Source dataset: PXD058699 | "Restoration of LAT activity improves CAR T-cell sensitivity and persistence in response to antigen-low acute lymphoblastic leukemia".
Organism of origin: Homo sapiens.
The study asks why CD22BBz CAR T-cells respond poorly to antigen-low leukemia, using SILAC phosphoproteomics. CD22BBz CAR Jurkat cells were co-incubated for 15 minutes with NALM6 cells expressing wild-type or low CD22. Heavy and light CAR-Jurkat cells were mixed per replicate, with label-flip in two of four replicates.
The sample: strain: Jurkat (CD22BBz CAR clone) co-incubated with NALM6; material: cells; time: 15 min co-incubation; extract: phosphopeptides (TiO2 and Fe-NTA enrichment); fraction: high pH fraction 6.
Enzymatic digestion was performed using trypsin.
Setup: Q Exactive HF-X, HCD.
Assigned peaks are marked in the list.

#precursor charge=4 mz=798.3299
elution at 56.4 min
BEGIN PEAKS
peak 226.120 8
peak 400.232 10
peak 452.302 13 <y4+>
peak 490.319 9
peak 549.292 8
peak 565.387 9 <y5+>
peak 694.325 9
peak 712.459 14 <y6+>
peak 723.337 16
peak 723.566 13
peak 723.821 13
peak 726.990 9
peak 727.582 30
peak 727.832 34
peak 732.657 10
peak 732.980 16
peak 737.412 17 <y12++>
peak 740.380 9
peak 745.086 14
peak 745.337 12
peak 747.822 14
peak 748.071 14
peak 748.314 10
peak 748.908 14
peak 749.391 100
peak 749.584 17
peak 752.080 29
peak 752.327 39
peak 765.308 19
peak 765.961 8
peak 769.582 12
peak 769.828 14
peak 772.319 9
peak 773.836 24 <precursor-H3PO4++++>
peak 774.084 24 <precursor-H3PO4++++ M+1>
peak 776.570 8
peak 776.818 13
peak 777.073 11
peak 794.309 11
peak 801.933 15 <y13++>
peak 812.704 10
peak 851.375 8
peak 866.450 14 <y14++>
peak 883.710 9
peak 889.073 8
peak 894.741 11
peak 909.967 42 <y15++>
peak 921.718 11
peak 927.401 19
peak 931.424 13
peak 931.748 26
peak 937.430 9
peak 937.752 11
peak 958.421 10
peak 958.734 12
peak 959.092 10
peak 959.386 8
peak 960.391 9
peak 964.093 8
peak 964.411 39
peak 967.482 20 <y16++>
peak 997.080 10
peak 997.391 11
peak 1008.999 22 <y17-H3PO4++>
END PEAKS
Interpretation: S(ph)PQNDDHSDT(ph)DSEENR(+6)DNQQFLTTVK(+4) - doubtful; else S(ph)PQNDDHS(ph)DTDSEENR(+6)DNQQFLTTVK(+4) - doubtful; else SPQNDDHS(ph)DT(ph)DSEENR(+6)DNQQFLTTVK(+4) - doubtful
These differ only in where the modification sits.
Protein match: Poly(ADP-ribose) glycohydrolase (PARG, Q86W56)
Position in protein: 190-215
Measured neutral mass: 3189.290 Da